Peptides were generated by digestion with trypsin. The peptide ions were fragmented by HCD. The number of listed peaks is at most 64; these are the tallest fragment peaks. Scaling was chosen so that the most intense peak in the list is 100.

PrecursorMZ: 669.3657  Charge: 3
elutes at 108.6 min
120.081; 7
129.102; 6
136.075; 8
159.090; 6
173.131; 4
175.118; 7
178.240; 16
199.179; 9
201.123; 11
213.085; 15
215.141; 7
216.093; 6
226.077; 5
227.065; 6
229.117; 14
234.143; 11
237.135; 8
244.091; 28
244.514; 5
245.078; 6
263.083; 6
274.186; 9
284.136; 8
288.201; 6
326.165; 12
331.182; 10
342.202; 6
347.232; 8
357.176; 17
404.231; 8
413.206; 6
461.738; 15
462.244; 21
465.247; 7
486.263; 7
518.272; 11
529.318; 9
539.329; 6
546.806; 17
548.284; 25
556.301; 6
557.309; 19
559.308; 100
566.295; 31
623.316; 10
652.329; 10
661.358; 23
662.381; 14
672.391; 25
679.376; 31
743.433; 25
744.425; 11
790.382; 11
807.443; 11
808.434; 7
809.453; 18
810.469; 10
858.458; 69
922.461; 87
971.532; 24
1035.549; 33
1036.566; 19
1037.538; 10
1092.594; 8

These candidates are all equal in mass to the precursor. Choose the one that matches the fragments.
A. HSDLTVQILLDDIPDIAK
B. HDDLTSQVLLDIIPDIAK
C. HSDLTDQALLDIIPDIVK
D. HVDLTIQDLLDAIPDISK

D (HVDLTIQDLLDAIPDISK).

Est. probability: 0.99
Peak annotations: 129.10 is y1-H2O | 201.12 is int(IS) | 213.09 is int(PD) | 215.14 is int(LT) | 229.12 is int(DL) | 234.14 is y2 | 237.14 is b2 | 244.09 is int(QD) | 331.18 is b6-H2O++ | 342.20 is int(DLL) | 347.23 is y3 | 357.18 is int(IQD) | 413.21 is int(PDIS) | 461.74 is b8++ | 465.25 is b4 | 518.27 is b9++ | 548.28 is b5-H2O | 559.31 is y5 | 566.30 is b5 | 623.32 is b11-H2O++ | 661.36 is b6-H2O | 672.39 is y6 | 679.38 is b6 | 743.43 is y7 | 807.44 is b7 | 858.46 is y8 | 922.46 is b8 | 971.53 is y9 | 1035.55 is b9